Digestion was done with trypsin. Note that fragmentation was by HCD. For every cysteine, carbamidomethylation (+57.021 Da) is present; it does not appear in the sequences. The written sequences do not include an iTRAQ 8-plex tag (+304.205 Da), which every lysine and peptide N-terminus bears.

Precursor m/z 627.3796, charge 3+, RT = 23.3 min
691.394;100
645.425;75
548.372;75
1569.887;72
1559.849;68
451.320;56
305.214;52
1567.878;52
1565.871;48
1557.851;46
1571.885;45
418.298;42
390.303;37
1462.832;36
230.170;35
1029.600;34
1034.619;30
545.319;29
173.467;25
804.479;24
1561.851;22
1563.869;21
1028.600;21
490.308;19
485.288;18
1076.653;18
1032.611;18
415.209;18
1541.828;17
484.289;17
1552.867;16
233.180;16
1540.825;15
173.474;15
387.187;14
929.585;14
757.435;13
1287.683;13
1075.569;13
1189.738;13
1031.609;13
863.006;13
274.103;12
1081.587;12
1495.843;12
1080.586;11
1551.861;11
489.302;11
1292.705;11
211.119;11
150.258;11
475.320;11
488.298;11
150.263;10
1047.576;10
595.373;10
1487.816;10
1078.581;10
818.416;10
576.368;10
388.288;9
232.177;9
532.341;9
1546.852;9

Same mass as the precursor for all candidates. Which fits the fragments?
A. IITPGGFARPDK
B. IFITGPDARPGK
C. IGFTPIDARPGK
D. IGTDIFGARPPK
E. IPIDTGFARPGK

D

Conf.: 0.99
Peak labels:
m/z 274.103: internal GTD
m/z 305.214: intact tag
m/z 387.187: internal GTDI
m/z 390.303: a1
m/z 418.298: b1
m/z 451.320: y1
m/z 475.320: b2
m/z 548.372: y2
m/z 576.368: b3
m/z 595.373: y8^2
m/z 645.425: y3
m/z 691.394: b4
m/z 804.479: b5
m/z 929.585: y6
m/z 1076.653: y7
m/z 1189.738: y8
m/z 1462.832: y11